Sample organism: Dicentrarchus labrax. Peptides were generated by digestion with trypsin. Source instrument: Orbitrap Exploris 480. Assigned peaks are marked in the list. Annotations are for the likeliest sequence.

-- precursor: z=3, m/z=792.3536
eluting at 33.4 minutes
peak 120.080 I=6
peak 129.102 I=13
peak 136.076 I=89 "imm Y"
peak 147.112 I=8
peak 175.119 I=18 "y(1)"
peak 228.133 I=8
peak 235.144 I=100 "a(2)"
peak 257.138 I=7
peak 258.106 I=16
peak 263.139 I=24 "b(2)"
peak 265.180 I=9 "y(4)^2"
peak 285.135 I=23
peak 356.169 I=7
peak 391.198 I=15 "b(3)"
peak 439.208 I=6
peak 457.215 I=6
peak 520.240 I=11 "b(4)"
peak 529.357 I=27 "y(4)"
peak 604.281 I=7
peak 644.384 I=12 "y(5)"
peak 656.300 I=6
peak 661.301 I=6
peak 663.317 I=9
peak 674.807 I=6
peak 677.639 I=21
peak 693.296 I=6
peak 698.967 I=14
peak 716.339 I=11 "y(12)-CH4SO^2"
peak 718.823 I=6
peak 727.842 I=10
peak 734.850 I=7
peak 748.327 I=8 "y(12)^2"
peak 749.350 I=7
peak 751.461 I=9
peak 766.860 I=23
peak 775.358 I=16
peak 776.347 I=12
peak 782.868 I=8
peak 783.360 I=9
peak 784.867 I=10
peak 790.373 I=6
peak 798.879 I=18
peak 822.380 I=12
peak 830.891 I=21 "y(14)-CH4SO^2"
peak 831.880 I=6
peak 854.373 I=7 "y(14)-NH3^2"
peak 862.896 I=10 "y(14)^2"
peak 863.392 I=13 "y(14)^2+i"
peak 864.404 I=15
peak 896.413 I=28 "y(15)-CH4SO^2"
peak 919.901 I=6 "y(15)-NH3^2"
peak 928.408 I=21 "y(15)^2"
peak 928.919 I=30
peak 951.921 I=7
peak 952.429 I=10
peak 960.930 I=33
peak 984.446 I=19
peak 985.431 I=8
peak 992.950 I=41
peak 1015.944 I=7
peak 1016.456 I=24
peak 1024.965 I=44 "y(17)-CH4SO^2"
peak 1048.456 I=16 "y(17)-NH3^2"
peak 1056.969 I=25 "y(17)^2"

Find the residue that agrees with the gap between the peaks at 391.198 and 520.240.
A residue mass of 129.043, that of glutamate (E), matches the observed gap of 129.042.

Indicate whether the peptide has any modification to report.
Yes, the following: oxidation on M8 and oxidation on M9.

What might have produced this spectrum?
YVQEMQTM(+15.99)M(+15.99)EQNADDVRVR [0.90]

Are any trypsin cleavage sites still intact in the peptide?
Missed after R17; count 1.

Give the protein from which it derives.
Apolipoprotein Ea (apoea, A0A8C4E134), residues 122 to 140.